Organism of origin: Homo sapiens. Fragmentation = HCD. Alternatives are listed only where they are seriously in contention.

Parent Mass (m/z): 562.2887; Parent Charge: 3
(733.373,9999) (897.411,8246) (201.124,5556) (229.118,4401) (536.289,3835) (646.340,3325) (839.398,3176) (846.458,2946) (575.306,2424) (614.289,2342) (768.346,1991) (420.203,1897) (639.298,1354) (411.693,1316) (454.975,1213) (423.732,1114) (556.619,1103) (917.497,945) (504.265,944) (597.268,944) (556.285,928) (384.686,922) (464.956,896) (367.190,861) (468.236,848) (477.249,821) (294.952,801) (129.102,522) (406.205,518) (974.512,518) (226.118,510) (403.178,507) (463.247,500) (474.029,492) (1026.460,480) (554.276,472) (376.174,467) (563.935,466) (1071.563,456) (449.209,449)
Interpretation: NKQDQPGALSAAEVEK
Confidence: 0.99
Mods: none; Formula: C70H117N21O27; Theoretical neutral mass: 1683.8428 Da; Bond coverage: 8 of 15; Species: Homo sapiens; Stretches of unproven order: N1-Q5, E13-K16
Ions assigned: 504.265 [y4] | 575.306 [y5] | 646.340 [y6] | 733.373 [y7] | 367.190 [y7++] | 846.458 [y8] | 423.732 [y8++] | 917.497 [y9] | 974.512 [y10] | 1071.563 [y11] | 536.289 [y11++] | 614.289 [b5] | 384.686 [b7++] | 839.398 [b8] | 420.203 [b8++] | 129.102 [y1-H2O] | 226.118 [b2-NH3] | 597.268 [b5-NH3] | 376.174 [b7-NH3++] | 411.693 [b8-NH3++] | 468.236 [b9-NH3++] | 556.285 [p-H2O+++] | 556.619 [p-NH3+++] | 201.124 [int(LS)] | 229.118 [int(EV)]